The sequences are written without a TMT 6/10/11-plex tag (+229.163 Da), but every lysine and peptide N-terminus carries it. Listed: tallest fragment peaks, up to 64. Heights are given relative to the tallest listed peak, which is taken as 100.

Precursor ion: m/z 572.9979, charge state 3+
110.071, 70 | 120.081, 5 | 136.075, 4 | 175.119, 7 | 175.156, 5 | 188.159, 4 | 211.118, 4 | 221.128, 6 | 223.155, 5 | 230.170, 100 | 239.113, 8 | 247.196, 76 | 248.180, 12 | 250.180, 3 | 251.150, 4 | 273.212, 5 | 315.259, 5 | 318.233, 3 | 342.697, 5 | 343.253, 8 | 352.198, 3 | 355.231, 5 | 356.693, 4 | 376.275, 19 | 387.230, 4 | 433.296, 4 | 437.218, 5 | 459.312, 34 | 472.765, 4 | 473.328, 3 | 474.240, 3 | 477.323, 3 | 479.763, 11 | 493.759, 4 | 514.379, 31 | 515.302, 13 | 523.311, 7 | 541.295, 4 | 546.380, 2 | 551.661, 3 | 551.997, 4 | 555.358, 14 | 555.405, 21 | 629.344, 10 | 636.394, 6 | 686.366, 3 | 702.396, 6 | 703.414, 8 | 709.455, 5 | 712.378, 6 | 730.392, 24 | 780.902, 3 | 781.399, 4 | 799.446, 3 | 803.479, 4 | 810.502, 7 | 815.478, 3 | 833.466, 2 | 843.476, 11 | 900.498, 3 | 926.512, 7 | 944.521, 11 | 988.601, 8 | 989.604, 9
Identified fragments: 376.275 -> y1 +K | 523.311 -> y2 +M[Oxidation] | 636.394 -> y3 +L | 387.230 -> y4(2+) +H | 343.253 -> b1 +I | 515.302 -> b3 +GD | 629.344 -> b4 +N | 730.392 -> b5 +T | 843.476 -> b6 +I | 944.521 -> b7 +T | 541.295 -> b8(2+) +H | 459.312 -> y2-64 | 709.455 -> y4-64 | 355.231 -> y4-64(2+) | 810.502 -> y5-64 | 712.378 -> b5-18 | 926.512 -> b7-18 | 315.259 -> a1 | 702.396 -> a5 | 815.478 -> a6 | 551.661 -> parent-64(3+) | 352.198 -> internal-ITH | 110.071 -> imm. H | 230.170 -> tag ion | 551.997 -> parent-64(3+)+i
Possible peptides:
1. IGDNTITHLM[Oxidation]K (0.99)
PTMs: oxidation on M10 | Chemical formula: C69[13C]8H131N17[15N]2O22S | Error: +4.2 ppm | Share of listed intensity explained: 55% | Backbone bonds with an ion: 9 of 10 | Protein: GPI ethanolamine phosphate transferase 3, putative (PF3D7_1214100, Q8I5R4) | Termini: one end was not made by the enzyme | Order taken from the database: G2-D3

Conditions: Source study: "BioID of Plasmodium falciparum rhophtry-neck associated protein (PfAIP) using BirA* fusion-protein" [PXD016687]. The sample material stems from Plasmodium falciparum. Conditions of this sample: material: schizont-infected erythrocytes; genotype: PfAIP-2xFKBP-GFP with mCherry-FRB-BirA* ligase; extract: streptavidin enrichment of biotinylated proteins; method: TMT labelling, nanoLC-MS/MS Q Exactive Plus, positive DDA; mixed samples: rapalog-treated and untreated. Proteins were subjected to digestion with trypsin.